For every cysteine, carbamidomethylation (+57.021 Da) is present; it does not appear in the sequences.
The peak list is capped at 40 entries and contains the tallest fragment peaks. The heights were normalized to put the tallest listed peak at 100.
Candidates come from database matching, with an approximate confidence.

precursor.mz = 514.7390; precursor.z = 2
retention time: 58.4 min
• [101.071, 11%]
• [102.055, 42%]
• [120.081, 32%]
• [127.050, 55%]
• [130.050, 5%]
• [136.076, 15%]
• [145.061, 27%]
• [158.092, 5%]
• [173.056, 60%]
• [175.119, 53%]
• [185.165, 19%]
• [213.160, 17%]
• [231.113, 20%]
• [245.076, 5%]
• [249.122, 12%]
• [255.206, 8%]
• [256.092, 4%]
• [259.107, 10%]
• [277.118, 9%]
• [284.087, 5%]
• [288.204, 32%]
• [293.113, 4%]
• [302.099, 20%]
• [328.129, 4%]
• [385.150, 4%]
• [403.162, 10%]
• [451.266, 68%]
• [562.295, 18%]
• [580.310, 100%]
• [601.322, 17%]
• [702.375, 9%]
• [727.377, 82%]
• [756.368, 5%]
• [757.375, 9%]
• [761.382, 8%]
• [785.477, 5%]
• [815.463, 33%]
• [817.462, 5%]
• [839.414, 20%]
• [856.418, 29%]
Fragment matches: 175.119 is y1 +R, 288.204 is y2 +L, 451.266 is y3 +Y, 580.310 is y4 +E, 727.377 is y5 +F, 856.418 is y6 +E, 173.056 is b2 +GD, 302.099 is b3 +E, 158.092 is y1-NH3, 562.295 is y4-H2O, 284.087 is b3-H2O, 145.061 is a2, 245.076 is internal DE, 249.122 is internal EF-CO, 259.107 is internal EF-H2O, 277.118 is internal EF, 293.113 is internal EY, 102.055 is E immonium, 120.081 is F immonium, 136.076 is Y immonium
Suggested sequence: GDEFEYLR
Estimated probability: 0.99
Other possibilities: none
PTMs: none
Formula: C46H65N11O16
Theoretical neutral mass: 1027.4611 Da
Precursor error: +2.3 ppm
Explained intensity: 70%
Bond coverage: 6 of 7
Taxon: Drosophila melanogaster

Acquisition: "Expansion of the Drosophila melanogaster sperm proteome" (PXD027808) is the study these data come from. Sample organism: Drosophila melanogaster. The sample: strain: w1118; material: sperm from seminal vesicles; time: 7 days old; medium: cornmeal medium. The protease here was trypsin. Acquisition instrument: Q Exactive.